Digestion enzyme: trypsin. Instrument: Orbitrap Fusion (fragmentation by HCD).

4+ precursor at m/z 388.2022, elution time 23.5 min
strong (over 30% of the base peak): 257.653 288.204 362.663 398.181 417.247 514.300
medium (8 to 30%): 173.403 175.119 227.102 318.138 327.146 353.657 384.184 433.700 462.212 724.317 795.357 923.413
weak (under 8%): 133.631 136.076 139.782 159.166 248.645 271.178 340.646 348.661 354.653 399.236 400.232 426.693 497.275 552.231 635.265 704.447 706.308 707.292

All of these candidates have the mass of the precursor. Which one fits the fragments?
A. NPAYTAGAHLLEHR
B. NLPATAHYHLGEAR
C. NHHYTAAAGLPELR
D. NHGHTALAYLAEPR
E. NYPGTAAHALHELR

Option C, NHHYTAAAGLPELR. A count of matched b and y ions gives 1 for A, 2 for B, 14 for C, 1 for D and 3 for E.

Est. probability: 0.99
Interpreted peaks: 514.300 y4 | 257.653 y4++ | 398.181 b7++ | 417.247 y3 | 288.204 y2 | 362.663 b6++ | 433.700 b8++ | 795.357 b7 | 923.413 b9 | 462.212 b9++ | 175.119 y1 | 353.657 b6-H2O++ | 724.317 b6 | 327.146 b5++ | 227.102 internal PE | 318.138 b5-H2O++ | 706.308 b6-H2O | 497.275 y4-NH3 | 635.265 b5-H2O | 136.076 imm. Y | 271.178 y2-NH3 | 399.236 y3-H2O | 552.231 b4 | 707.292 b6-NH3 | 248.645 y4-H2O++